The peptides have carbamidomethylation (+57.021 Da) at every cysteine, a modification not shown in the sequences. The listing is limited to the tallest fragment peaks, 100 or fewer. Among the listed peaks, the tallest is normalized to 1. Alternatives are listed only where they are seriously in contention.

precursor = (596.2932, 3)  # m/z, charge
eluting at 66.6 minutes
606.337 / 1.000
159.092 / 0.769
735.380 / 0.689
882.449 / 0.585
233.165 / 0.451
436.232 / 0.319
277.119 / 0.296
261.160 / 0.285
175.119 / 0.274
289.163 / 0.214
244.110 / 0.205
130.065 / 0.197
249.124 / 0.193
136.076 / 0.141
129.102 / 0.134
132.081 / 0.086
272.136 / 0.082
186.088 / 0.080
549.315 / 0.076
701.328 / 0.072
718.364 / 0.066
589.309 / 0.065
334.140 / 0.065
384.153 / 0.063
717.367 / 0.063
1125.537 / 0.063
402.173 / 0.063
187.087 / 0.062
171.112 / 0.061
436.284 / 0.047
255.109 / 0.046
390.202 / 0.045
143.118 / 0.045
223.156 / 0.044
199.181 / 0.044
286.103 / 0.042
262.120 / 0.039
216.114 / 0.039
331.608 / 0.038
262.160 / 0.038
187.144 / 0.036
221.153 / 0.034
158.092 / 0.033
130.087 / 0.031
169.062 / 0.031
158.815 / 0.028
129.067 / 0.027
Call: LFESGQGWFEGLFNR
Confidence: almost certain, 99%
Theoretical neutral mass: 1785.8475 Da
Intensity explained: 82%
Bonds covered: 9 of 14
Precursor neutral mass: 1785.858 Da
Peak identities: 175.119: y1 | 289.163: y2 | 436.232: y3 | 549.315: y4 | 606.337: y5 | 735.380: y6 | 882.449: y7 | 261.160: b2 | 390.202: b3 | 158.092: y1-17 | 272.136: y2-17 | 589.309: y5-17 | 717.367: y6-18 | 701.328: b7-18 | 233.165: a2 | 143.118: internal GL-28 | 171.112: internal GL | 186.088: internal GQ | 216.114: internal GW-28 | 244.110: internal GW | 249.124: internal FE-28 | 262.120: internal FN | 277.119: internal FE | 334.140: internal FEG | 159.092: imm. W

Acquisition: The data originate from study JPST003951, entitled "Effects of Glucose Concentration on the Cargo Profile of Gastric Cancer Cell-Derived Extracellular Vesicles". The material is from Mus musculus. Proteins were cut into peptides with trypsin. Instrument = Q Exactive.